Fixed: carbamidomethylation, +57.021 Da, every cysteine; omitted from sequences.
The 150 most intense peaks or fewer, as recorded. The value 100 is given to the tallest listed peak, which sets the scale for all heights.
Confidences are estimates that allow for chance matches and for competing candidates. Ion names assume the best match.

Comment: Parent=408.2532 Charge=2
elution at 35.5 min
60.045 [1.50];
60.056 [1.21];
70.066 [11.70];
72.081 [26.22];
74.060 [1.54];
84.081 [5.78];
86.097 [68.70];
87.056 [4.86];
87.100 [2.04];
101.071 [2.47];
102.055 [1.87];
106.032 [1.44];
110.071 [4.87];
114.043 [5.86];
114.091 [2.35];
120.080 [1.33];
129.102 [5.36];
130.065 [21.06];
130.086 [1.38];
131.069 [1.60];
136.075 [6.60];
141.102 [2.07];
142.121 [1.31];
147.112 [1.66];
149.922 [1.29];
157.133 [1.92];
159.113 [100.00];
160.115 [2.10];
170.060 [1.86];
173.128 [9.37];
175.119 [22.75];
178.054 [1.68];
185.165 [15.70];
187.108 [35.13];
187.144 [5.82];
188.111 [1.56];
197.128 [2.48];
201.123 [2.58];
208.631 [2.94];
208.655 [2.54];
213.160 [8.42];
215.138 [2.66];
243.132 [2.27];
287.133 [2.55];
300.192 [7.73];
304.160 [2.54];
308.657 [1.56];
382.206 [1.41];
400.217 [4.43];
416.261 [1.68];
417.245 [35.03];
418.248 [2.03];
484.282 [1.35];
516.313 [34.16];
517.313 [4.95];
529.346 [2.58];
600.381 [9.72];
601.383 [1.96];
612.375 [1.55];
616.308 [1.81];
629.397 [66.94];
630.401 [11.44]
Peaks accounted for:
m/z 175.119: y(1) +R
m/z 304.160: y(2) +E
m/z 417.245: y(3) +L
m/z 516.313: y(4) +V
m/z 629.397: y(5) +L
m/z 187.108: b(2) +SV
m/z 300.192: b(3) +L
m/z 287.133: y(2)-17
m/z 400.217: y(3)-17
m/z 612.375: y(5)-17
m/z 60.045: a(1)
m/z 159.113: a(2)
m/z 185.165: VL-28 internal
m/z 213.160: VL internal
m/z 215.138: LE-28 internal
m/z 243.132: LE internal
m/z 72.081: immonium V
m/z 86.097: immonium L/I
m/z 102.055: immonium E
m/z 87.100: immonium L/I M+1
m/z 160.115: a(2) M+1
m/z 188.111: b(2) M+1
m/z 418.248: y(3) M+1
m/z 517.313: y(4) M+1
m/z 630.401: y(5) M+1
Candidates:
- SVLVLER, confident
Modified residues: none | Formula: C36H66N10O11 | Calculated monoisotopic mass: 814.4913 Da | Precursor error: +0.7 ppm | Backbone bonds with an ion: 5 of 6 | Precursor neutral mass: 814.492 Da | Stretches of unproven order: S1-V2

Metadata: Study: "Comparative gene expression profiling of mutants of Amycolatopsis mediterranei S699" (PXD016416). The sample was obtained from Amycolatopsis mediterranei S699. Experimental condition: material: cells. Proteolytic enzyme: trypsin. MS used: Q Exactive.